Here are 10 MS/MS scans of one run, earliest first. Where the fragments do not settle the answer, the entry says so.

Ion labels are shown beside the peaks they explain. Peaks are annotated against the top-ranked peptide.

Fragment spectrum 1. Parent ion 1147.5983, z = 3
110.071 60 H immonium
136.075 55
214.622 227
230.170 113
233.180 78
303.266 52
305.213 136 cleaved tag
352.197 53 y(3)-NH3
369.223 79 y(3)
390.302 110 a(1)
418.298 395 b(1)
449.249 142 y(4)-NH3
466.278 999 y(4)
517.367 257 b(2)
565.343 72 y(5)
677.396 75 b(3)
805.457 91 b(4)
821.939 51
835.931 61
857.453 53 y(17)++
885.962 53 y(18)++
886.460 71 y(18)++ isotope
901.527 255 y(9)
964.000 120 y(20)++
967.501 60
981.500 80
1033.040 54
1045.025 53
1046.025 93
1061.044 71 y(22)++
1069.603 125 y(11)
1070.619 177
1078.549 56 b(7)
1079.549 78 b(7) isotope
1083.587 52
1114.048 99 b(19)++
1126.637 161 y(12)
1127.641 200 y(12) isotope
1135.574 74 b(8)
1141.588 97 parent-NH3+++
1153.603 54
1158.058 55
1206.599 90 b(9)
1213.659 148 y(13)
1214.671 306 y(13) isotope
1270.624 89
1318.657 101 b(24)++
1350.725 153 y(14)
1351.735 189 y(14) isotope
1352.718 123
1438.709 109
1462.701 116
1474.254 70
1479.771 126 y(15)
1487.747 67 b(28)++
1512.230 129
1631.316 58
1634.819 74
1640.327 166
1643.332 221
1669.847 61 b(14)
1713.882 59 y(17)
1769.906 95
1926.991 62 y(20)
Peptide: (+304.21)-LVC(+57.02)QGSEGALGHGVGPHQ(+0.98)HSGPAPPAAVPPPR with an M+1 precursor
Confidence: good
Also possible: none close
Mods: a TMTpro tag on the N-terminus, carbamidomethylation on C3 and deamidation on Q18 | Formula: C144[13C]7H236N44[15N]2O44S | Cleavages seen: 21 of 31 | Source protein: Egl nine homolog 1 (EGLN1, Q9GZT9) | Location: 56-87 | Taxon: Homo sapiens | Order not fixed by the main ion series: G5-E7, G11-H12, G13-V14, P16-H17, P22-A23, P25-A27, P30-R32

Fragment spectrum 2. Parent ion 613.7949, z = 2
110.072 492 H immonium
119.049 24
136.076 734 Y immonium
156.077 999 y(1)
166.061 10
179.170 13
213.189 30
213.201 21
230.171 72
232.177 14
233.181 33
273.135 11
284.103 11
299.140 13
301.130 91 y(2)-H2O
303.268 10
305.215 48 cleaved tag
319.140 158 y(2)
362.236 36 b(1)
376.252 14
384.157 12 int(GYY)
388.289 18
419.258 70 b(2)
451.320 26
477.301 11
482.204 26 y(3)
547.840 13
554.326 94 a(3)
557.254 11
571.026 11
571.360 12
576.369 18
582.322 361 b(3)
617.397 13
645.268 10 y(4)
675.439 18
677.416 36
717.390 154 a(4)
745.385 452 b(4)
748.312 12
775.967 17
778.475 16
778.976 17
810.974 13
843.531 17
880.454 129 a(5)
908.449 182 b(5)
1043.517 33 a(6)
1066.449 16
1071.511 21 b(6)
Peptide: (+304.21)-GGYYYYH
Confidence: firm
Also possible: none close
Mods: a TMTpro tag on the N-terminus | Formula: C54[13C]7H76N10[15N]2O15 | Mass error: +1.9 ppm | Cleavages seen: 6 of 6 | Source protein: Ras GTPase-activating-like protein IQGAP1 (IQGAP1, P46940) | Location: 692-698 | Taxon: Homo sapiens | Order not fixed by the main ion series: none

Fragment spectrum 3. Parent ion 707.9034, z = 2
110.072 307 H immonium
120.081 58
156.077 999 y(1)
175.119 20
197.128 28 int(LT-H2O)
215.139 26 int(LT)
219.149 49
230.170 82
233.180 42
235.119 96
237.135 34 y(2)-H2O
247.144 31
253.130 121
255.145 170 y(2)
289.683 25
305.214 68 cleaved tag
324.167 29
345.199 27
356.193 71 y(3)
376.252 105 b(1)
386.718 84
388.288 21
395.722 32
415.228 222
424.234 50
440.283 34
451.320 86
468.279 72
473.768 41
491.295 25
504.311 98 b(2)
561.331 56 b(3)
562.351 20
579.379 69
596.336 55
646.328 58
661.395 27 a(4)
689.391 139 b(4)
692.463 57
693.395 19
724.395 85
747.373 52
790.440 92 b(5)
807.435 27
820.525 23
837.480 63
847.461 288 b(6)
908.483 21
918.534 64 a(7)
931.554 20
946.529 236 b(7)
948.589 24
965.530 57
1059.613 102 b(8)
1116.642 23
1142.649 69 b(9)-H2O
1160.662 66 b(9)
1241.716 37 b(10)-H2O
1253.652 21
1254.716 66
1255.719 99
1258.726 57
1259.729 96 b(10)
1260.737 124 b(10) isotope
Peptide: (+304.21)-AQGQTGVLTVH
Confidence: firm
Also possible: none close
Mods: a TMTpro tag on the N-terminus | Formula: C55[13C]7H104N16[15N]2O19 | Mass error: +1.5 ppm | Cleavages seen: 10 of 10 | Source protein: Lysine-specific demethylase 4A (KDM4A, O75164) | Location: 535-545 | Taxon: Homo sapiens | Order not fixed by the main ion series: none

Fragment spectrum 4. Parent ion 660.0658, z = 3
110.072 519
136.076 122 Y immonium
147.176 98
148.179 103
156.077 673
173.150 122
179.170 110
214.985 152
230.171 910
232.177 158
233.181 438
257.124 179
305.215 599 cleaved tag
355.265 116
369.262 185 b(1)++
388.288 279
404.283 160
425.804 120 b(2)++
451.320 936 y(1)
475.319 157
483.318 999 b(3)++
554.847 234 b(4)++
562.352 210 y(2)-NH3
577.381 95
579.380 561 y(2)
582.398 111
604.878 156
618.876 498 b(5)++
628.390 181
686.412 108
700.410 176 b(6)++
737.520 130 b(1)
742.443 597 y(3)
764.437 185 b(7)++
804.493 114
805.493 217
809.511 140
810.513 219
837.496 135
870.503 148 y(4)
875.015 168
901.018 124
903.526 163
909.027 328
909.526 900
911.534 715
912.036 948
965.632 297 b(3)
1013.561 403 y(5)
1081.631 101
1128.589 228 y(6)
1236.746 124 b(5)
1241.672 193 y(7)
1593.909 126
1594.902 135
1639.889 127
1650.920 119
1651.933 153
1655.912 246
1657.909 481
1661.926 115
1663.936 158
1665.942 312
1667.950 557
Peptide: (+304.21)-K(+304.21)LDE(+14.02)QYQK(+304.21)
Confidence: good
Also possible: none close
Mods: a TMTpro tag on the N-terminus, a TMTpro tag on K1, methylation on E4 and a TMTpro tag on K8 | Formula: C71[13C]21H151N15[15N]6O25 | Mass error: +2.0 ppm | Cleavages seen: 7 of 7 | Source protein: Prefoldin subunit 3 (VBP1, P61758) | Location: 52-59 | Taxon: Homo sapiens | Order not fixed by the main ion series: none

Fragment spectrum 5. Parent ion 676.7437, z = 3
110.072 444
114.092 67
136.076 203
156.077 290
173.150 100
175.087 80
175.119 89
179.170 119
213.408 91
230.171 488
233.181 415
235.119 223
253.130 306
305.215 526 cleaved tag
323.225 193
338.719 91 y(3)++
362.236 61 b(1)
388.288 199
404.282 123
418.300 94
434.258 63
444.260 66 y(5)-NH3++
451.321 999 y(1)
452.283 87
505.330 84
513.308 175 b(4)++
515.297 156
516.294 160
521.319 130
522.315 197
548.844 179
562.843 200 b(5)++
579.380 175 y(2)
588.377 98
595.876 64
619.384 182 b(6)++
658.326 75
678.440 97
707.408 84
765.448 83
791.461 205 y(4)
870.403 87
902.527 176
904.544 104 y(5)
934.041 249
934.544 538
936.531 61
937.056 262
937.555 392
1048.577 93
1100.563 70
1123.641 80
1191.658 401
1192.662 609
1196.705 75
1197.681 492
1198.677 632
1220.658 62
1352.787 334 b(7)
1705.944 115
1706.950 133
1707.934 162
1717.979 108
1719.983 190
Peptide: (+304.21)-GK(+304.21)GC(+71.04)VLDPQK(+304.21)
Confidence: fair
Also possible: none close

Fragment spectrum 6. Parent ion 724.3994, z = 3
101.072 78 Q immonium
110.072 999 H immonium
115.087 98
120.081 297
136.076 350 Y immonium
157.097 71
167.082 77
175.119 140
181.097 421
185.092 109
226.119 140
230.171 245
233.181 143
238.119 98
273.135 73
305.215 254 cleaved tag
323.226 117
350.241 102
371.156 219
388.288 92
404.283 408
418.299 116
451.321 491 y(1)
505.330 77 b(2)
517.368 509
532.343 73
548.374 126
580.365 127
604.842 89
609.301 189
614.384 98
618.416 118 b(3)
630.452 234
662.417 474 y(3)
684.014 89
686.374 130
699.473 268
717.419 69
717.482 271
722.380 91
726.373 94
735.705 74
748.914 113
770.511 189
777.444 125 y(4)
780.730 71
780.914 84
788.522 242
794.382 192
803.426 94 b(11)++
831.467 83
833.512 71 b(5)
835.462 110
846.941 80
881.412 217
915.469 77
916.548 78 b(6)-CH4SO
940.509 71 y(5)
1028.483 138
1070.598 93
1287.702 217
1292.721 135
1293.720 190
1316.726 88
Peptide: (+304.21)-SLLSQM(+15.99)LHYDPNK(+304.21) with an M+1 precursor
Confidence: good
Also possible: none close
Mods: a TMTpro tag on the N-terminus, oxidation on M6 and a TMTpro tag on K13 | Formula: C84[13C]14H158N20[15N]4O28S | Cleavages seen: 8 of 12 | Source protein: Cyclin-dependent kinase 2 (CDK2, P24941) | Location: 261-273 | Taxon: Homo sapiens | Order not fixed by the main ion series: S1-L2, S4-Q5, M6-H8

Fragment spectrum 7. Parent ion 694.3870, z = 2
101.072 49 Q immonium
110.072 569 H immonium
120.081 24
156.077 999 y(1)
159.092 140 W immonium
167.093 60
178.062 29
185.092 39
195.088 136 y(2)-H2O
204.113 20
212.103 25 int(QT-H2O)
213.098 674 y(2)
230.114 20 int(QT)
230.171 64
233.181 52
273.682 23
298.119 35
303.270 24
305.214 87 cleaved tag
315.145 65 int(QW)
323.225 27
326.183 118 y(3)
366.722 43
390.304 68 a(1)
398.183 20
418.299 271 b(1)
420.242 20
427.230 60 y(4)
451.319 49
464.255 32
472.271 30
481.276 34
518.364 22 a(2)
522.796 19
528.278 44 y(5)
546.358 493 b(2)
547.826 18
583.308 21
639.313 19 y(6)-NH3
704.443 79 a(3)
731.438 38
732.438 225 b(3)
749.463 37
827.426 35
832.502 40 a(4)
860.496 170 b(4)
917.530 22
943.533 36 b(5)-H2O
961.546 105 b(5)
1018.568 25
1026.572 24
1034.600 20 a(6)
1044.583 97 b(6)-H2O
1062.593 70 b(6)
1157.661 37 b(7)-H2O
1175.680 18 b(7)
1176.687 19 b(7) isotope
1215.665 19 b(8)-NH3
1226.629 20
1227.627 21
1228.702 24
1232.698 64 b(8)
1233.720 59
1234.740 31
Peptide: (+304.21)-LQWQTTLGH
Confidence: firm
Also possible: none close
Mods: a TMTpro tag on the N-terminus | Formula: C57[13C]7H99N15[15N]2O17 | Mass error: +1.0 ppm | Cleavages seen: 8 of 8 | Source protein: Cullin-4A (CUL4A, Q13619) | Location: 567-575 | Taxon: Homo sapiens | Order not fixed by the main ion series: none

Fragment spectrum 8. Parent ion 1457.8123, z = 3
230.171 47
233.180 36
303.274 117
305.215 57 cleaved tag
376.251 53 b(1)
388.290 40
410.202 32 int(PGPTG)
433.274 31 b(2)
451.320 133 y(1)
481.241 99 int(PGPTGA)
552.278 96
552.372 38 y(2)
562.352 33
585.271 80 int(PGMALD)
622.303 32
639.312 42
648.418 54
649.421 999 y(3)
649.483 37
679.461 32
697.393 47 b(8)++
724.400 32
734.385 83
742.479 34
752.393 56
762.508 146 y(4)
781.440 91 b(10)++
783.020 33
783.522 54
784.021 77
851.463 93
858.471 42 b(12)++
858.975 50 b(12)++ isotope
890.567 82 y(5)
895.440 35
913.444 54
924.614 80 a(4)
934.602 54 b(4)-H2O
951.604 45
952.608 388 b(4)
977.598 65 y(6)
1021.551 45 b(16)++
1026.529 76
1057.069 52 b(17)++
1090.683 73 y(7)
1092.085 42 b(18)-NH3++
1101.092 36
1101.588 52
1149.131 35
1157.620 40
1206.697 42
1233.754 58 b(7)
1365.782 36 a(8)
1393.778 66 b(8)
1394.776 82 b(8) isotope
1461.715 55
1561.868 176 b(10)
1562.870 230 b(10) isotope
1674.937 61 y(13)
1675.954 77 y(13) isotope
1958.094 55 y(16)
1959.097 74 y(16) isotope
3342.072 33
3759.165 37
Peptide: (+304.21)-AGSK(+304.21)PPSC(+57.02)PAPGPTGAASIVPSVPGMALDLSQIPTK(+304.21) with an M+2 precursor
Confidence: firm
Also possible: none close
Mods: a TMTpro tag on the N-terminus, a TMTpro tag on K4, carbamidomethylation on C8 and a TMTpro tag on K36 | Formula: C175[13C]21H325N43[15N]6O57S2 | Cleavages seen: 18 of 35 | Source protein: 2'-5'-oligoadenylate synthase 3 (OAS3, Q9Y6K5) | Location: 379-414 | Taxon: Homo sapiens | Order not fixed by the main ion series: S3-K4, P5-S7, P9-A10, P11-G12, P13-A16, S18-V20, P21-V23, P24-D29

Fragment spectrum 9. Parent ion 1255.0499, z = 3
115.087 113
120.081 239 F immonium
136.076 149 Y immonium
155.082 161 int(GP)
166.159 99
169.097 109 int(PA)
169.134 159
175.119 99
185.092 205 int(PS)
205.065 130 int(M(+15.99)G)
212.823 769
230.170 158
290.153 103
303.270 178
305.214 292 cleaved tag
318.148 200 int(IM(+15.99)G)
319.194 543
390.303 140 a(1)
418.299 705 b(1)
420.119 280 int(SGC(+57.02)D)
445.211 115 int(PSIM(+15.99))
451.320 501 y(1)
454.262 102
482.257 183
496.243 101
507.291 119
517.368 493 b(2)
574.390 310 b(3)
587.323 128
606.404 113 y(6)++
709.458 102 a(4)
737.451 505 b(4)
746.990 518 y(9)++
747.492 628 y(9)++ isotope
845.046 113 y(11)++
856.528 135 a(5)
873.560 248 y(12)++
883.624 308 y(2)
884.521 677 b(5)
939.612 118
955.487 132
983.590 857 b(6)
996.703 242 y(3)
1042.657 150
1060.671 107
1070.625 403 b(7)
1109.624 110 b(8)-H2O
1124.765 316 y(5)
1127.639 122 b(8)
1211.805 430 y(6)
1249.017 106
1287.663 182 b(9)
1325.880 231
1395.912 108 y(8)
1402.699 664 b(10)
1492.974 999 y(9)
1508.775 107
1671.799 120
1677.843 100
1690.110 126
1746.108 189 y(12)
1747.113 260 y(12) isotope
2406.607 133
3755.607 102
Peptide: (+304.21)-IVGYFVSGC(+57.02)DPSIM(+15.99)GIGPVPAISGALK(+304.21)K(+304.21) with an M+1 precursor
Confidence: firm
Also possible: none close
Mods: a TMTpro tag on the N-terminus, carbamidomethylation on C9, oxidation on M14, a TMTpro tag on K27 and a TMTpro tag on K28 | Formula: C153[13C]21H284N34[15N]6O46S2 | Cleavages seen: 19 of 27 | Source protein: 3-ketoacyl-CoA thiolase, mitochondrial (ACAA2, P42765) | Location: 279-306 | Taxon: Homo sapiens | Order not fixed by the main ion series: P11-I16, P18-V19, A21-I22, G24-A25

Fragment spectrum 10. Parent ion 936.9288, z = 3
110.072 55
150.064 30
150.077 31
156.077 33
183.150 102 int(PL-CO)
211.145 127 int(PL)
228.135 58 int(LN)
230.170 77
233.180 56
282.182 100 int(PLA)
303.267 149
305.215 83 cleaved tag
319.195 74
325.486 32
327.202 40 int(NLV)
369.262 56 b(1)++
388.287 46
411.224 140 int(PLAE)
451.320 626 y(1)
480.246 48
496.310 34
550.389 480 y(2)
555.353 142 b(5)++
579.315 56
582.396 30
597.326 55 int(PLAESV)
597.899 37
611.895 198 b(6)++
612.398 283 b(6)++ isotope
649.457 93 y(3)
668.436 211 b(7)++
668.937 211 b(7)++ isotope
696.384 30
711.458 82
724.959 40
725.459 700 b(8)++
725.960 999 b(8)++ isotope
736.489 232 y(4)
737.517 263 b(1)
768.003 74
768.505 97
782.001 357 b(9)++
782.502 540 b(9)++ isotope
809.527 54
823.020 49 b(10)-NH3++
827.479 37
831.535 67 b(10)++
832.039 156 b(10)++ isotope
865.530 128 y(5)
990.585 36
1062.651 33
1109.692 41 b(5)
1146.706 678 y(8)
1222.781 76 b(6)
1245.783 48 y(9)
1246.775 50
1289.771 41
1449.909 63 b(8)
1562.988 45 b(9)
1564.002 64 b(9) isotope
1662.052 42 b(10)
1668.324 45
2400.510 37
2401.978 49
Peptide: (+304.21)-K(+304.21)PFGAILNLVPLAESVVK(+304.21) with an M+1 precursor
Confidence: firm
Also possible: none close
Mods: a TMTpro tag on the N-terminus, a TMTpro tag on K1 and a TMTpro tag on K18 | Formula: C114[13C]21H226N24[15N]6O32 | Cleavages seen: 12 of 17 | Source protein: Thymidine kinase, cytosolic (TK1, P04183) | Location: 131-148 | Taxon: Homo sapiens | Order not fixed by the main ion series: P2-A5, P11-A13

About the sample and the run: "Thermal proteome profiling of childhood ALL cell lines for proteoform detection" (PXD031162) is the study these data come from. Source organism: Homo sapiens. The sample: material: cells; health: childhood B cell precursor acute lymphoblastic leukemia; extract: soluble protein after heat treatment; fraction: 55. Digestion protease: trypsin. Setup: Q Exactive HF, HCD.